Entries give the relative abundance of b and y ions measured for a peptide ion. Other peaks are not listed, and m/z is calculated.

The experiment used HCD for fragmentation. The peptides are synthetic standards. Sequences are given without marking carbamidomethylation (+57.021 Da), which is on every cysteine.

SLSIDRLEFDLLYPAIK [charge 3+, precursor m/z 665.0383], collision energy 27
<pre>
- mz=147.113 int=2 "y1"
- mz=201.123 int=23 "b2"
- mz=288.155 int=4 "b3"
- mz=428.287 int=17 "y4"
- mz=457.751 int=2 "b8 2+"
- mz=588.798 int=6 "b10 2+"
- mz=591.350 int=19 "y5"
- mz=645.340 int=3 "b11 2+"
- mz=704.434 int=19 "y6"
- mz=796.938 int=9 "y13 2+"
- mz=817.518 int=6 "y7"
- mz=853.480 int=13 "y14 2+"
- mz=896.996 int=100 "y15 2+"
- mz=914.494 int=6 "b8"
- mz=932.545 int=6 "y8"
- mz=1079.614 int=5 "y9"
- mz=1176.589 int=7 "b10"
- mz=1289.674 int=4 "b11"
</pre>

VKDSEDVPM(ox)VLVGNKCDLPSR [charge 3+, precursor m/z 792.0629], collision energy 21
<pre>
- mz=175.119 int=3 "y1"
- mz=228.171 int=39 "b2"
- mz=343.198 int=12 "b3"
- mz=359.204 int=6 "y3"
- mz=430.230 int=2 "b4"
- mz=472.288 int=31 "y4"
- mz=523.756 int=3 "y9 2+"
- mz=558.766 int=4 "b10 2+"
- mz=559.272 int=12 "b5"
- mz=615.308 int=7 "b11 2+"
- mz=629.832 int=4 "y11 2+"
- mz=664.842 int=3 "b12 2+"
- mz=674.299 int=16 "b6"
- mz=747.345 int=8 "y6"
- mz=750.374 int=3 "b14 2+"
- mz=773.368 int=27 "b7"
- mz=801.411 int=55 "y14 2+"
- mz=814.422 int=4 "b15 2+"
- mz=850.945 int=22 "y15 2+"
- mz=908.458 int=26 "y16 2+"
- mz=951.950 int=34 "b17 2+"
- mz=972.979 int=9 "y17 2+"
- mz=1008.492 int=8 "b18 2+"
- mz=1016.496 int=22 "y18 2+"
- mz=1046.505 int=10 "y9"
- mz=1074.009 int=100 "y19 2+"
- mz=1116.524 int=3 "b10"
- mz=1145.573 int=7 "y10"
- mz=1328.677 int=4 "b12"
</pre>

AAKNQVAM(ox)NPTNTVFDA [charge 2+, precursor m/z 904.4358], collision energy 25
<pre>
- mz=143.081 int=1 "b2"
- mz=205.082 int=17 "y2"
- mz=271.176 int=9 "b3"
- mz=352.150 int=76 "y3"
- mz=385.219 int=10 "b4"
- mz=451.219 int=15 "y4"
- mz=472.735 int=1 "b9 2+"
- mz=513.278 int=36 "b5"
- mz=521.261 int=1 "b10 2+"
- mz=552.266 int=13 "y5"
- mz=571.785 int=6 "b11 2+"
- mz=612.346 int=91 "b6"
- mz=628.806 int=12 "b12 2+"
- mz=666.309 int=7 "y6"
- mz=679.330 int=100 "b13 2+"
- mz=683.383 int=30 "b7"
- mz=728.864 int=54 "b14 2+"
- mz=767.357 int=4 "y7"
- mz=802.398 int=34 "b15 2+"
- mz=830.419 int=38 "b8"
- mz=833.399 int=3 "y15 2+"
- mz=859.912 int=28 "b16 2+"
- mz=864.410 int=50 "y8"
- mz=868.917 int=1 "y16 2+"
- mz=944.462 int=61 "b9"
- mz=978.453 int=16 "y9"
- mz=1041.515 int=3 "b10"
- mz=1125.488 int=8 "y10"
- mz=1142.562 int=17 "b11"
- mz=1196.525 int=16 "y11"
- mz=1256.605 int=15 "b12"
- mz=1295.594 int=4 "y12"
- mz=1357.653 int=13 "b13"
- mz=1423.652 int=1 "y13"
- mz=1456.721 int=28 "b14"
- mz=1537.695 int=2 "y14"
- mz=1603.790 int=1 "b15"
</pre>

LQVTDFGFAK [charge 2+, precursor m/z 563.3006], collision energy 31
<pre>
- mz=147.113 int=9 "y1"
- mz=218.150 int=7 "y2"
- mz=242.150 int=91 "b2"
- mz=341.218 int=10 "b3"
- mz=365.218 int=5 "y3"
- mz=393.195 int=3 "y7 2+"
- mz=422.240 int=11 "y4"
- mz=442.729 int=1 "y8 2+"
- mz=506.759 int=1 "y9 2+"
- mz=569.308 int=25 "y5"
- mz=684.335 int=13 "y6"
- mz=785.383 int=52 "y7"
- mz=884.451 int=100 "y8"
- mz=1012.510 int=5 "y9"
</pre>

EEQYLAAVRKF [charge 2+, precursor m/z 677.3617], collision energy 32
<pre>
- mz=166.086 int=1 "y1"
- mz=259.092 int=9 "b2"
- mz=294.181 int=4 "y2"
- mz=346.216 int=1 "y6 2+"
- mz=387.151 int=27 "b3"
- mz=402.758 int=2 "y7 2+"
- mz=450.282 int=12 "y3"
- mz=484.290 int=2 "y8 2+"
- mz=548.319 int=4 "y9 2+"
- mz=549.351 int=16 "y4"
- mz=550.214 int=9 "b4"
- mz=594.822 int=1 "b10 2+"
- mz=612.840 int=2 "y10 2+"
- mz=620.388 int=44 "y5"
- mz=663.298 int=2 "b5"
- mz=691.425 int=100 "y6"
- mz=734.336 int=1 "b6"
- mz=804.509 int=74 "y7"
- mz=805.373 int=1 "b7"
- mz=967.572 int=61 "y8"
- mz=1060.542 int=2 "b9"
- mz=1095.631 int=16 "y9"
- mz=1224.674 int=1 "y10"
</pre>